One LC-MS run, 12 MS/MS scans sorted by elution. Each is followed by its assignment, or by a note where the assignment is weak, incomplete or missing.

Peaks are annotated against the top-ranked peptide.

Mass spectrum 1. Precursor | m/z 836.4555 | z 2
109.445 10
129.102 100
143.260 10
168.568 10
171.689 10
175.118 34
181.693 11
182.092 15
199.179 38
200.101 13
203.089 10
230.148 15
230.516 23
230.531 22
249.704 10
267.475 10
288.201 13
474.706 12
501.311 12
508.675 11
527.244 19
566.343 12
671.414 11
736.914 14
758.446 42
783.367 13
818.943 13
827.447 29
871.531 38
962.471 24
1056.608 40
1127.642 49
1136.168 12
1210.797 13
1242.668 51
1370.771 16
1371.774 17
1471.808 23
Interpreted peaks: 175.118 = y1 | 182.092 = b2-H2O | 200.101 = b2 | 230.148 = internal-TK | 288.201 = y2 | 501.311 = y4 | 527.244 = b5-NH3 | 671.414 = y6 | 758.446 = y7 | 783.367 = b8-NH3 | 827.447 = precursor-NH3++ | 871.531 = y8 | 1056.608 = y10 | 1127.642 = y11 | 1242.668 = y12 | 1370.771 = y13 | 1371.774 = y13 M+1 | 1471.808 = y14
Matches:
1. QATKDAGQISGLNVLR picked at isotope +1 [0.90]
PTMs: none
Protein: Stress-70 protein, mitochondrial (HSPA9, P38646)
Taxon: Homo sapiens
Observed mass: 1670.896 Da (M+1 peak)

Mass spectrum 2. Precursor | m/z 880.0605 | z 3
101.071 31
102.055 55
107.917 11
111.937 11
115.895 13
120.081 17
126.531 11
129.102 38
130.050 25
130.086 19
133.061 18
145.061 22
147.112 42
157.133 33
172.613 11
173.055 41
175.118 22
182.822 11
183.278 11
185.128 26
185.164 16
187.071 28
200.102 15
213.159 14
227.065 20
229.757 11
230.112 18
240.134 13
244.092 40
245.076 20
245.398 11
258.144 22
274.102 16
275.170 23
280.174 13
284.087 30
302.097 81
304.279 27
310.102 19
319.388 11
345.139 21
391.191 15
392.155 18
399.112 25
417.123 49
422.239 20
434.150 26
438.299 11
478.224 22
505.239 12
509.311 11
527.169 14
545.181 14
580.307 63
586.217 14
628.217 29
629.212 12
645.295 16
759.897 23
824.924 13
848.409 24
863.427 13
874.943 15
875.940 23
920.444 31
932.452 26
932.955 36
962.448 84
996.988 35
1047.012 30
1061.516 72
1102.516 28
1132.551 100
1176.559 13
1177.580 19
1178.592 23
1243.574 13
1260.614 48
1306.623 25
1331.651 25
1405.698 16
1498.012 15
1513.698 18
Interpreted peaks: 101.071 = imm. Q | 102.055 = imm. E | 120.081 = imm. F | 129.102 = y1-H2O | 130.086 = y1-NH3 | 145.061 = a2 | 147.112 = y1 | 173.055 = b2 | 244.092 = internal-AGD | 258.144 = y2-NH3 | 274.102 = a3 | 275.170 = y2 | 284.087 = b3-H2O | 302.097 = b3 | 345.139 = internal-DQT | 399.112 = b4-H2O | 417.123 = b4 | 422.239 = y3 | 527.169 = b5-H2O | 545.181 = b5 | 580.307 = y5 | 628.217 = b6-H2O | 629.212 = b6-H2O M+1 | 759.897 = y14++ | 874.943 = y16++ | 920.444 = y9 | 932.452 = y17++ | 932.955 = y17++ M+1 | 1047.012 = y19++ | 1102.516 = y20-NH3++ | 1177.580 = y11 | 1178.592 = y11 M+1 | 1306.623 = y12 | 1405.698 = y13
Matches:
1. DGEDQTQDTELVETRPAGDGTFQK picked at isotope +1 [0.80]
2. DGEDQTQ(+0.98)DTELVETRPAGDGTFQK [0.10]
Observed mass: 2637.160 Da (M+1 peak)

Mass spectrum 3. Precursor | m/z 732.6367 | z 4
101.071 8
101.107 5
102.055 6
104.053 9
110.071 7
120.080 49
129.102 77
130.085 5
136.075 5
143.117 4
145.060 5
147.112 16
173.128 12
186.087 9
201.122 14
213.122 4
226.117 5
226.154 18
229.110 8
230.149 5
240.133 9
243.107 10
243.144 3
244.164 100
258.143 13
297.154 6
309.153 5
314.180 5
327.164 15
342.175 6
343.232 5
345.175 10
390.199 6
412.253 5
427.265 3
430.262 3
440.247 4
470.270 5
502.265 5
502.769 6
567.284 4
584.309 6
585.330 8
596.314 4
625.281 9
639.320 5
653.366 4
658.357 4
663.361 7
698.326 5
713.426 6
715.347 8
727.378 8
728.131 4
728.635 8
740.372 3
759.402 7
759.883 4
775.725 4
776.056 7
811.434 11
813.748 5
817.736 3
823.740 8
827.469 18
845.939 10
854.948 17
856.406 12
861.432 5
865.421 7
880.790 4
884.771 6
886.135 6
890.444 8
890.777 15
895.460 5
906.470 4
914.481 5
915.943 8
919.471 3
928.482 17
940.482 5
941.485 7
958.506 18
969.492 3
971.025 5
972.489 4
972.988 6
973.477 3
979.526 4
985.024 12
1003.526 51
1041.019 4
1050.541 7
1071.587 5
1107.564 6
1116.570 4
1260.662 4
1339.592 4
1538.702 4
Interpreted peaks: 101.071 = imm. Q | 101.107 = a1 | 102.055 = imm. E | 104.053 = imm. M | 120.080 = imm. F | 129.102 = y1-H2O | 130.085 = y1-NH3 | 147.112 = y1 | 173.128 = internal-IS-CO | 186.087 = internal-GQ | 201.122 = internal-IS | 226.154 = y2-H2O | 243.107 = internal-NQ | 243.144 = internal-NK | 244.164 = y2 | 297.154 = b3-NH3 | 314.180 = b3 | 342.175 = internal-NQV | 343.232 = y3 | 427.265 = b4 | 470.270 = internal-KNQV | 502.265 = y13+++ | 585.330 = y5 | 663.361 = b12++ | 713.426 = y6 | 727.378 = b7 | 728.131 = precursor-NH3++++ | 811.434 = b15++ | 827.469 = y7 | 845.939 = b16-H2O++ | 854.948 = b16++ | 856.406 = b8 | 914.481 = y24+++ | 919.471 = b17-H2O++ | 928.482 = b17++ | 941.485 = y8-NH3 | 958.506 = y8 | 969.492 = b9 | 971.025 = y17-NH3++ | 979.526 = y17++ | 985.024 = b18++ | 1050.541 = b19++ | 1071.587 = y9 | 1107.564 = b20++
Matches:
1. KGQLNADEISLRPAQSFLMNKNQVPK picked at isotope +1 [0.90]
PTMs: none
Protein: Eukaryotic translation initiation factor 4 gamma 2 (EIF4G2, P78344)
Taxon: Homo sapiens
Observed mass: 2926.518 Da (M+1 peak)

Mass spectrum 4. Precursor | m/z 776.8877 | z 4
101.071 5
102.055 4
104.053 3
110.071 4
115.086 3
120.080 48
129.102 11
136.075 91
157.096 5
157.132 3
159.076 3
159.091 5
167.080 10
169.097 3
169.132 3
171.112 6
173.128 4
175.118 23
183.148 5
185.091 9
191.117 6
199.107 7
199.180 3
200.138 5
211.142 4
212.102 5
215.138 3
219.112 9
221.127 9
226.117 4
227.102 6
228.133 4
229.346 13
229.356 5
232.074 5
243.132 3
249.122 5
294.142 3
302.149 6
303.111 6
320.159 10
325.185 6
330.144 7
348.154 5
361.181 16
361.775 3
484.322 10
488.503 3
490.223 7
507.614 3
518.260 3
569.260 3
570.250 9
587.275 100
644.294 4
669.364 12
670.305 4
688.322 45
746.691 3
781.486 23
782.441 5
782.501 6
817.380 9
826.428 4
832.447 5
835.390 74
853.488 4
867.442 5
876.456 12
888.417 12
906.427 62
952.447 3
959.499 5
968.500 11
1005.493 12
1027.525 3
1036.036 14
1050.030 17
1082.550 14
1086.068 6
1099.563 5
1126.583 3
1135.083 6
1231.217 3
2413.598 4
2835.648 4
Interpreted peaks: 101.071 = imm. Q | 102.055 = imm. E | 120.080 = imm. F | 136.075 = imm. Y | 157.096 = internal-PS-CO | 167.080 = internal-PS-H2O | 171.112 = internal-VA | 175.118 = y1 | 185.091 = internal-PS | 191.117 = internal-AF-CO | 199.107 = internal-TP | 215.138 = internal-IT | 219.112 = internal-AF | 221.127 = internal-FT-CO | 227.102 = internal-PE | 243.132 = internal-EI | 249.122 = internal-FT | 294.142 = y5++ | 302.149 = internal-AFT-H2O | 320.159 = internal-AFT | 330.144 = internal-PSY-H2O | 348.154 = internal-PSY | 361.181 = y3 | 490.223 = y4 | 518.260 = internal-PSYVA | 569.260 = y5-H2O | 570.250 = y5-NH3 | 587.275 = y5 | 669.364 = b6 | 688.322 = y6 | 782.441 = b7 | 817.380 = y7-H2O | 835.390 = y7 | 853.488 = b8 | 876.456 = b16++ | 888.417 = y8-H2O | 906.427 = y8 | 959.499 = b18-H2O++ | 968.500 = b18++ | 1005.493 = y9 | 1050.030 = b19++ | 1082.550 = b10 | 1099.563 = b20++ | 1135.083 = b21++
Matches:
1. NGRVEIIANDQGNRITPSYVAFTPEGER picked at isotope +1 [0.90]
PTMs: none
Protein: Endoplasmic reticulum chaperone BiP (HSPA5, P11021)
Taxon: Homo sapiens
Observed mass: 3103.522 Da (M+1 peak)

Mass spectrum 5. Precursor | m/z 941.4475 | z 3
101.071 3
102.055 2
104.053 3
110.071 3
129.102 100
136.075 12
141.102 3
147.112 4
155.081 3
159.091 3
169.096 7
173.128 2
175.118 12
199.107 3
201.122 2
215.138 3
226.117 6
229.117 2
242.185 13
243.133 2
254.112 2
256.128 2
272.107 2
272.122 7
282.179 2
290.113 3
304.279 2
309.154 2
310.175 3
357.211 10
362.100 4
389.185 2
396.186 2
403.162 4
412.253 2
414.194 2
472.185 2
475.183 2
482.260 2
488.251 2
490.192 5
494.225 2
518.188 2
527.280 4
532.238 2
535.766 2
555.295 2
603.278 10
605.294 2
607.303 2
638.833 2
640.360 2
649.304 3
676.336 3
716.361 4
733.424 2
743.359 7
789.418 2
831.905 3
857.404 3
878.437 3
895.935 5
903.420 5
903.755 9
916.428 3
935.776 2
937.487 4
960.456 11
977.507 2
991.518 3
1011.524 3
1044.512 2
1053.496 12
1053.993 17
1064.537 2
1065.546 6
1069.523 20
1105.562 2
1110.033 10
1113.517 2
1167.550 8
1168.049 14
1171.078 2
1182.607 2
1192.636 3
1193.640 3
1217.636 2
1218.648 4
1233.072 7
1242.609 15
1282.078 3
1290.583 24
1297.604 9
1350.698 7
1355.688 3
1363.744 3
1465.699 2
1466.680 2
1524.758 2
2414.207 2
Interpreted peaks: 101.071 = imm. Q | 102.055 = imm. E | 104.053 = imm. M | 159.091 = imm. W | 175.118 = y1 | 242.185 = b2 | 357.211 = b3 | 362.100 = internal-DMD | 475.183 = internal-DMDL | 488.251 = b4 | 490.192 = internal-KDMD | 603.278 = b5 | 638.833 = y10++ | 676.336 = y5 | 716.361 = b6 | 831.905 = y13++ | 878.437 = y7 | 895.935 = y14++ | 903.420 = y21+++ | 903.755 = y21+++ M+1 | 960.456 = y15++ | 991.518 = y8 | 1053.496 = y16++ | 1053.993 = y16++ M+1 | 1110.033 = y17++ | 1167.550 = y18++ | 1168.049 = y18++ M+1 | 1233.072 = y19++ | 1282.078 = y20-NH3++ | 1290.583 = y20++
Matches:
1. IKDMDLWEQQEEERITTMQLER picked at isotope +1 [0.90]
PTMs: none
Protein: Eukaryotic translation initiation factor 3 subunit A (EIF3A, Q14152)
Taxon: Homo sapiens
Observed mass: 2821.321 Da (M+1 peak)

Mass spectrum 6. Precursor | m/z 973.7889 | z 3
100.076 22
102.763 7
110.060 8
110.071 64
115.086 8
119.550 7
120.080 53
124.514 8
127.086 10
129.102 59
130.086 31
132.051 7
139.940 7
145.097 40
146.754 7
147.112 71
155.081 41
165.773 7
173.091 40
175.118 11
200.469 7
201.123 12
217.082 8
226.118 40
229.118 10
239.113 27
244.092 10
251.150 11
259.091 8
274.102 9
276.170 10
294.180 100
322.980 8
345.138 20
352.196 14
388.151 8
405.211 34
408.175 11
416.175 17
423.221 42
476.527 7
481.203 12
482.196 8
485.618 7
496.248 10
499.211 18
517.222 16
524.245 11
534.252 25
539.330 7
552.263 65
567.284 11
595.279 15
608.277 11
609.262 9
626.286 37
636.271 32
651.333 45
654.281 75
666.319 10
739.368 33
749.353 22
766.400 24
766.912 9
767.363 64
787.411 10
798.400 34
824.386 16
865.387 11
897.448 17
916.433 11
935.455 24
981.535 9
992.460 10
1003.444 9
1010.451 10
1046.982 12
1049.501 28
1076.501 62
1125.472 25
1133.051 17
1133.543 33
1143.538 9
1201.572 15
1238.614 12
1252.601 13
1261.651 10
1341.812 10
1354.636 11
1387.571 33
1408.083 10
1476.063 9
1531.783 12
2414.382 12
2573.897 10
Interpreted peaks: 110.071 = imm. H | 120.080 = imm. F | 129.102 = y1-H2O | 130.086 = y1-NH3 | 145.097 = a2 | 147.112 = y1 | 155.081 = b2-H2O | 173.091 = b2 | 201.123 = internal-VE-CO | 217.082 = internal-DT | 226.118 = b3-H2O | 229.118 = internal-VE | 239.113 = internal-TH | 244.092 = internal-AGD | 251.150 = internal-HL | 259.091 = internal-EE | 274.102 = internal-GDT | 276.170 = y2-H2O | 294.180 = y2 | 345.138 = internal-TAGD | 352.196 = internal-THL | 405.211 = y3-H2O | 416.175 = b5 | 423.221 = y3 | 499.211 = b6-H2O | 517.222 = b6 | 534.252 = y4-H2O | 552.263 = y4 | 626.286 = a7 | 636.271 = b7-H2O | 651.333 = y5 | 654.281 = b7 | 739.368 = a8 | 749.353 = b8-H2O | 766.400 = y12++ | 766.912 = y12++ M+1 | 767.363 = b8 | 798.400 = y6 | 824.386 = b9 | 897.448 = y14++ | 935.455 = y7 | 992.460 = b19++ | 1010.451 = b11 | 1049.501 = y8 | 1076.501 = y18++ | 1125.472 = b12 | 1133.051 = y19++ | 1133.543 = y19++ M+1 | 1201.572 = y20++ | 1261.651 = y10 | 1387.571 = b14 | 1531.783 = y12
Matches:
1. ATAGDTHLGGEDFDNRLVNHFVEEFK picked at isotope +1 [0.90]
PTMs: none
Protein: Heat shock 70 kDa protein 1A (HSPA1A, P0DMV8)
Taxon: Homo sapiens
Observed mass: 2918.345 Da (M+1 peak)

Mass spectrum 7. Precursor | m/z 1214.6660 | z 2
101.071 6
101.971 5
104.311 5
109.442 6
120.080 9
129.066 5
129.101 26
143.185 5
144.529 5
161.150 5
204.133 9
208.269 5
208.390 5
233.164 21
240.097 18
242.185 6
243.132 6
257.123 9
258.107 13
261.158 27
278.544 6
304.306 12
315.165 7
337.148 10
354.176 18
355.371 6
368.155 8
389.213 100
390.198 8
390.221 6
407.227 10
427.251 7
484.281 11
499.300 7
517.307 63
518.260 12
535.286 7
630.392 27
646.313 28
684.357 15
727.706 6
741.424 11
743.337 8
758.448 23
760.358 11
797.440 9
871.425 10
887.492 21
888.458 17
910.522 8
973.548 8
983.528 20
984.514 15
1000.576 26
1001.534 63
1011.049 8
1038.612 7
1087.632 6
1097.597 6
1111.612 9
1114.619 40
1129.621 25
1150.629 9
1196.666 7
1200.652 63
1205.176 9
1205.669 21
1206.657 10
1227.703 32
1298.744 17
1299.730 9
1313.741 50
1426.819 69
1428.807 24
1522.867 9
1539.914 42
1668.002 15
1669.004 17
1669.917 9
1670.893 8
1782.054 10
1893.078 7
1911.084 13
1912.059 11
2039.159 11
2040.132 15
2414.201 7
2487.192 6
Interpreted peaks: 101.071 = imm. Q | 120.080 = imm. F | 129.101 = y1-H2O | 204.133 = y2 | 233.164 = a2 | 240.097 = internal-EQ-H2O | 242.185 = internal-KI | 243.132 = internal-LE | 257.123 = internal-QQ | 258.107 = internal-EQ | 261.158 = b2 | 315.165 = y3-NH3 | 389.213 = y4 | 390.198 = b3 | 390.221 = y4 M+1 | 427.251 = internal-LLAE | 484.281 = internal-QNKI | 517.307 = y5 | 518.260 = b4 | 630.392 = y6 | 646.313 = b5 | 741.424 = y7-NH3 | 743.337 = b6-NH3 | 758.448 = y7 | 760.358 = b6 | 871.425 = b7-NH3 | 887.492 = y8 | 888.458 = b7 | 973.548 = a8 | 983.528 = b8-H2O | 984.514 = b8-NH3 | 1000.576 = y9 | 1001.534 = b8 | 1097.597 = b9-NH3 | 1111.612 = y10-H2O | 1114.619 = b9 | 1129.621 = y10 | 1200.652 = y11 | 1205.176 = precursor-H2O++ | 1205.669 = precursor-NH3++ | 1227.703 = b10 | 1298.744 = b11 | 1299.730 = b11 M+1 | 1313.741 = y12 | 1426.819 = y13 | 1522.867 = b13-H2O | 1539.914 = y14 | 1668.002 = y15 | 1669.004 = y15 M+1 | 1669.917 = b14 | 1670.893 = b14 M+1 | 1782.054 = y16 | 2039.159 = b17 | 2040.132 = b17 M+1
Matches:
1. FLEQQNKILLAELEQLKGQGK picked at isotope +1 [0.90]
PTMs: none
Protein: Vimentin (VIM, P08670)
Taxon: Homo sapiens
Observed mass: 2427.317 Da (M+1 peak)

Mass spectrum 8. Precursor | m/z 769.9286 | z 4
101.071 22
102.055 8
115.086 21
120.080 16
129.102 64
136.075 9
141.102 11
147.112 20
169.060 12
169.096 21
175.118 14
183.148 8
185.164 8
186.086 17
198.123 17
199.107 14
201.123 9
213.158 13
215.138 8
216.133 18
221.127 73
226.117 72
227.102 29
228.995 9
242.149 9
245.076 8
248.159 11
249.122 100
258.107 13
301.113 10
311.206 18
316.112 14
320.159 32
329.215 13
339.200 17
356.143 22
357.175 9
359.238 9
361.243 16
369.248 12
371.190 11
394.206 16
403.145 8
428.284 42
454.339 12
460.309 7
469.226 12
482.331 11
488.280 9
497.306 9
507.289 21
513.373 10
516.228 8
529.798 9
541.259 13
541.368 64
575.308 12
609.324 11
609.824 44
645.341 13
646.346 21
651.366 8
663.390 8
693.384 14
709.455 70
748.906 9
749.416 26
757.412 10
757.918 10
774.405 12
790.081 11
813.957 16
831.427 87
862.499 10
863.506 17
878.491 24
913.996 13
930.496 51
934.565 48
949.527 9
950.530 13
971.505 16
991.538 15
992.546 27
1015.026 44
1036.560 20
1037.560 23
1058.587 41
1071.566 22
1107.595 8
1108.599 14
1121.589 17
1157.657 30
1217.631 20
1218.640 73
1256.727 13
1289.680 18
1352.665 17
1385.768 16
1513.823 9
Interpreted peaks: 101.071 = imm. Q | 102.055 = imm. E | 175.118 = y1 | 198.123 = b2-H2O | 199.107 = b2-NH3 | 216.133 = b2 | 311.206 = b3-H2O | 316.112 = internal-DAE | 329.215 = b3 | 339.200 = internal-PQI | 357.175 = internal-QEV | 359.238 = y3 | 371.190 = internal-ELQ | 394.206 = internal-PAPQ | 403.145 = internal-SDAE | 428.284 = b4 | 454.339 = internal-KLVL | 488.280 = y4 | 507.289 = internal-PAPQI | 513.373 = a5 | 529.798 = y10++ | 541.259 = internal-PQISD | 541.368 = b5 | 575.308 = y5 | 646.346 = y6 | 693.384 = y13++ | 709.455 = b7 | 748.906 = y14-NH3++ | 749.416 = y14-NH3++ M+1 | 757.412 = y14++ | 757.918 = y14++ M+1 | 774.405 = y7 | 813.957 = y15++ | 831.427 = y8 | 913.996 = y17++ | 930.496 = y9 | 934.565 = b9 | 971.505 = y18++ | 1015.026 = y19++ | 1058.587 = y10 | 1071.566 = y20++ | 1157.657 = y11 | 1256.727 = y12 | 1385.768 = y13 | 1513.823 = y14
Matches:
1. SKLVLPAPQISDAELQEVVKVGQASEIAR picked at isotope +1 [0.90]
PTMs: none
Protein: Cell division cycle 5-like protein (CDC5L, Q99459)
Taxon: Homo sapiens
Observed mass: 3075.685 Da (M+1 peak)

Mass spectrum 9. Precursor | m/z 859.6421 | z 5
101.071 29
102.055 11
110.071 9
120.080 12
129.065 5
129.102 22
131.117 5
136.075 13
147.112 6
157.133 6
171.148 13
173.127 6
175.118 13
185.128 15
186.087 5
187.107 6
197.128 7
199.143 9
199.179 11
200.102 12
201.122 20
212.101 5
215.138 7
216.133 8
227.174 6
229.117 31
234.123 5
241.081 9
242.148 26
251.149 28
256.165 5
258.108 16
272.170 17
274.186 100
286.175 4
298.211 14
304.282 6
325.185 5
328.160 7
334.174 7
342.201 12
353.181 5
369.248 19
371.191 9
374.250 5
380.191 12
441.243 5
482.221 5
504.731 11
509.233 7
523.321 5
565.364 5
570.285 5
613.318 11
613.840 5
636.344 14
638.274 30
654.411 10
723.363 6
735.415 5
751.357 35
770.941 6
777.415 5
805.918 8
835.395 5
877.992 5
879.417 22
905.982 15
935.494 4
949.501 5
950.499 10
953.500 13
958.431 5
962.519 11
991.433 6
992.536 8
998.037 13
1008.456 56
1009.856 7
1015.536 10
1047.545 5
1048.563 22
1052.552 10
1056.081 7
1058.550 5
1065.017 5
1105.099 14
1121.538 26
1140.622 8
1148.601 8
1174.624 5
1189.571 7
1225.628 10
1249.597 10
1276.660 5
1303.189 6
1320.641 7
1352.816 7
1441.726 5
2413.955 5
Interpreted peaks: 101.071 = imm. Q | 102.055 = imm. E | 110.071 = imm. H | 175.118 = y1 | 251.149 = b2 | 256.165 = internal-AAL | 274.186 = y2 | 286.175 = internal-LTA | 328.160 = internal-QAQ | 353.181 = internal-EIQ-H2O | 371.191 = internal-EIQ | 380.191 = b3 | 441.243 = internal-LQAQ | 504.731 = b8++ | 509.233 = b4 | 613.840 = y11++ | 638.274 = b5 | 723.363 = a6 | 751.357 = b6 | 770.941 = y14++ | 877.992 = y16++ | 879.417 = b7 | 935.494 = y17++ | 991.433 = b8-NH3 | 1008.456 = b8 | 1015.536 = y27+++ | 1056.081 = y19++ | 1121.538 = b9 | 1249.597 = b10 | 1320.641 = b11
Matches:
1. LHEEEIQELQAQIQEQHVQIDVDVSKPDLTAALRDVR picked at isotope +1 [0.15]
2. LHEEEIQELQAQIQEQ(+0.98)HVQIDVDVSKPDLTAALRDVR [0.10]
3. LHEEEIQELQAQIQEQHVQ(+0.98)IDVDVSKPDLTAALRDVR [0.05]
Observed mass: 4293.174 Da (M+1 peak)

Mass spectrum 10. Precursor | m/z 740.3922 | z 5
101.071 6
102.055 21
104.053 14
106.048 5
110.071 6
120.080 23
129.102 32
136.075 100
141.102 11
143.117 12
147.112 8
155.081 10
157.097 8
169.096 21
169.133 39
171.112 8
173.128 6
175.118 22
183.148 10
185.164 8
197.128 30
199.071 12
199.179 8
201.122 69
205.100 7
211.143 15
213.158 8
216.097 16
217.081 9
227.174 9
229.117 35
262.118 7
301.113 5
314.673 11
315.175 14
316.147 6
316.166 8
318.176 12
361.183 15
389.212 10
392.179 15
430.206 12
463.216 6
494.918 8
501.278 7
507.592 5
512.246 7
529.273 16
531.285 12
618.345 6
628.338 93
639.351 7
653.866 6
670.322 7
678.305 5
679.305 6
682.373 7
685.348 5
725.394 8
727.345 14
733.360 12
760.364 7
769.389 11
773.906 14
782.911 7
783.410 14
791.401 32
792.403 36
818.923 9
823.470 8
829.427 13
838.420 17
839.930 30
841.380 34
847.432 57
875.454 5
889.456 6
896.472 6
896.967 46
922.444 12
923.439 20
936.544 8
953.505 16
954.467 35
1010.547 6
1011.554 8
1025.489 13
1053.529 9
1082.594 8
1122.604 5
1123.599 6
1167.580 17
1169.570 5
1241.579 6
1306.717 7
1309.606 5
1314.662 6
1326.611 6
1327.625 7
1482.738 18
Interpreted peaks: 102.055 = imm. E | 110.071 = imm. H | 120.080 = imm. F | 129.102 = a2 | 136.075 = imm. Y | 141.102 = internal-PA-CO | 147.112 = y1 | 157.097 = b2 | 169.096 = internal-PA | 169.133 = internal-VP-CO | 183.148 = internal-PL-CO | 185.164 = internal-VI-CO | 197.128 = internal-VP | 199.071 = internal-SE-H2O | 199.179 = internal-IL-CO | 201.122 = internal-DL-CO | 211.143 = internal-PL | 213.158 = internal-VI | 217.081 = internal-SE | 227.174 = internal-IL | 229.117 = internal-DL | 262.118 = internal-FN | 316.147 = internal-SEV | 316.166 = internal-PAF | 318.176 = y3 | 361.183 = internal-FNV | 389.212 = y4 | 430.206 = internal-PAFN | 494.918 = y15+++ | 529.273 = internal-PAFNV | 618.345 = b11++ | 653.866 = b12++ | 670.322 = y7 | 682.373 = b13++ | 727.345 = y8 | 733.360 = y15-NH3++ | 773.906 = b15-H2O++ | 782.911 = b15++ | 783.410 = b15++ M+1 | 791.401 = y16++ | 838.420 = b16-H2O++ | 839.930 = y17++ | 841.380 = y9 | 847.432 = b16++ | 896.472 = y18++ | 896.967 = b17++ | 936.544 = b8 | 953.505 = b18++ | 954.467 = y10 | 1053.529 = y11 | 1122.604 = b10 | 1123.599 = b10 M+1 | 1167.580 = y12 | 1306.717 = b12 | 1314.662 = y13 | 1482.738 = y15
Matches:
1. GVPLYRHIADLAGNSEVILPVPAFNVINGGSHAGNK picked at isotope +1 [0.90]
PTMs: none
Protein: Alpha-enolase (ENO1, P06733)
Taxon: Homo sapiens
Observed mass: 3696.925 Da (M+1 peak)

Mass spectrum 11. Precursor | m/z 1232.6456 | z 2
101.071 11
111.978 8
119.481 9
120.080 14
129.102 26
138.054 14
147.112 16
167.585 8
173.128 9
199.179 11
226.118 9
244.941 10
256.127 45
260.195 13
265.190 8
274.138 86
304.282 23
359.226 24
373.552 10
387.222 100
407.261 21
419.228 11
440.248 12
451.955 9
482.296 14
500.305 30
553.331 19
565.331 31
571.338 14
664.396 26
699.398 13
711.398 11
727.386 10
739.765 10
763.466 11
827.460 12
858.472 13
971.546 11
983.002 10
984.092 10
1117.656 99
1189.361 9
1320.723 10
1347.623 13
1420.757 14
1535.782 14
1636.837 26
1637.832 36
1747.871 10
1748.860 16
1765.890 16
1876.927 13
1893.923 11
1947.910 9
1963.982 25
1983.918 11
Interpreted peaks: 101.071 = imm. Q | 120.080 = imm. F | 129.102 = y1-H2O | 147.112 = y1 | 256.127 = b3-H2O | 260.195 = y2 | 274.138 = b3 | 359.226 = a4 | 387.222 = b4 | 407.261 = y3 | 419.228 = internal-SAFL | 482.296 = b5-H2O | 500.305 = b5 | 553.331 = b6-H2O | 565.331 = y5 | 571.338 = b6 | 664.396 = y6 | 699.398 = b7 | 763.466 = y7 | 983.002 = y18++ | 1117.656 = y10 | 1347.623 = b13 | 1420.757 = y13 | 1535.782 = y14 | 1636.837 = y15 | 1637.832 = y15 M+1 | 1747.871 = y16-H2O | 1748.860 = y16-NH3 | 1765.890 = y16 | 1876.927 = y17-NH3 | 1893.923 = y17
Matches:
1. SSVLIAQQ(+0.98)TDTSDPEKVVSAFLK [0.50]
2. SSVLIAQQTDTSDPEKVVSAFLK picked at isotope +1 [0.30]
Deamidation and a 13C precursor both add about 1 Da.
Observed mass: 2463.277 Da

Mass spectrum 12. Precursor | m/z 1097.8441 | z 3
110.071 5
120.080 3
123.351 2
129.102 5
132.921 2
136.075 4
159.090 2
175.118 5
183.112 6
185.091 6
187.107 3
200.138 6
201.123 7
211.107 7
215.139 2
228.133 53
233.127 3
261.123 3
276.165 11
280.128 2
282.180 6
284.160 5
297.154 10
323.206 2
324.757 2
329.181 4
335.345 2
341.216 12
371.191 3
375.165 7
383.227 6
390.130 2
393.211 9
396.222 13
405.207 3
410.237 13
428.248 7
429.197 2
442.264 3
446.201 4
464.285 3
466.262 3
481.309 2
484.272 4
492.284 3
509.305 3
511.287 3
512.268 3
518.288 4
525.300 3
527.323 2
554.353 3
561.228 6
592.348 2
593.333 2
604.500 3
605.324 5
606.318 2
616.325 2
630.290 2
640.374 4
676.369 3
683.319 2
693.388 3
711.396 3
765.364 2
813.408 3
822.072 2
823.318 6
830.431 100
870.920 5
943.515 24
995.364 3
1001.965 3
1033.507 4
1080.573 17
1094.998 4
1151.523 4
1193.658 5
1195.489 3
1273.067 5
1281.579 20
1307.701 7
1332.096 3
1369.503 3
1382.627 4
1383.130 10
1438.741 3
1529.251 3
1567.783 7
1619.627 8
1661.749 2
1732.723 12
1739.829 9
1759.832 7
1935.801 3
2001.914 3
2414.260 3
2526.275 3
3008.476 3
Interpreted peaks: 110.071 = imm. H | 120.080 = imm. F | 136.075 = imm. Y | 175.118 = y1 | 183.112 = internal-LS-H2O | 187.107 = internal-SV | 200.138 = a2 | 201.123 = internal-LS | 211.107 = b2-NH3 | 228.133 = b2 | 233.127 = internal-PY-CO | 261.123 = internal-PY | 276.165 = y2 | 323.206 = b3-H2O | 329.181 = internal-QSL | 341.216 = b3 | 375.165 = internal-PYN | 405.207 = y3 | 410.237 = b4-H2O | 428.248 = b4 | 446.201 = internal-PYNA | 509.305 = b5-H2O | 518.288 = y4 | 561.228 = internal-PYNAD | 605.324 = y5 | 606.318 = y5 M+1 | 711.396 = b7-H2O | 813.408 = y7-NH3 | 830.431 = y7 | 943.515 = y8 | 1080.573 = y9 | 1151.523 = y20++ | 1193.658 = y10 | 1273.067 = y22-NH3++ | 1281.579 = y22++ | 1307.701 = y11 | 1332.096 = y23++ | 1382.627 = y24++ | 1383.130 = y24++ M+1 | 1438.741 = y12 | 1567.783 = y13 | 1739.829 = y15 | 2001.914 = y17
Matches:
1. LNLSVTTPYNADFDGDEMNLHLPQSLETR picked at isotope +1 [0.40]
Observed mass: 3290.510 Da (M+1 peak)

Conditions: Species sampled: Homo sapiens. Sample conditions: strain: HEK293T; material: cells, streptavidin pull-down of biotinylated proteins; treatment: biotin; dose: 500 µM biotin; time: 3 h biotin labelling; medium: DMEM with 10% fetal bovine serum. Cleaved with trypsin. Recorded with HCD fragmentation (instrument: LTQ Orbitrap Velos).